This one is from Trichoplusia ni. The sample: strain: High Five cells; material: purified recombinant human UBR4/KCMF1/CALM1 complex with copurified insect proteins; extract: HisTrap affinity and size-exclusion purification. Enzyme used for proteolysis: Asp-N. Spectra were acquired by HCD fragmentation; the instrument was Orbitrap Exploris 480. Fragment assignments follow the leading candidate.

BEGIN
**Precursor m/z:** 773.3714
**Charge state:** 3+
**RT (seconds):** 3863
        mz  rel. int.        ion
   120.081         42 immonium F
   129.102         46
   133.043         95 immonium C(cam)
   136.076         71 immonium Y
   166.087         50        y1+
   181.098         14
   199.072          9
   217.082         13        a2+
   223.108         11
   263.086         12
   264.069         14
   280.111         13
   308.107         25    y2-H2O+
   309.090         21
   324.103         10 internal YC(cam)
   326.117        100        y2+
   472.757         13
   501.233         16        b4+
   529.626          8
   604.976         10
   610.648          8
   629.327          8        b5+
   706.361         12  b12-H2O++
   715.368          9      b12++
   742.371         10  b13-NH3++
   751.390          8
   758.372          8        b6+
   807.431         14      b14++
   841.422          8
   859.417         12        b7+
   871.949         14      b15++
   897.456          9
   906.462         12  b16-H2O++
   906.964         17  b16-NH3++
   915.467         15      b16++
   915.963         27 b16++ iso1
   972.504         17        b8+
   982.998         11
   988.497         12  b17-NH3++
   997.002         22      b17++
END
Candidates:
1) DEKQKETIQSKNALESYC(cam)F (99%)
PTMs: carbamidomethylation on C18
Calculated monoisotopic mass: 2317.0896 Da
Precursor mass error: +1.2 ppm
Share of listed intensity explained: 75%
Cleavages seen: 11 of 18
Observed mass: 2317.092 Da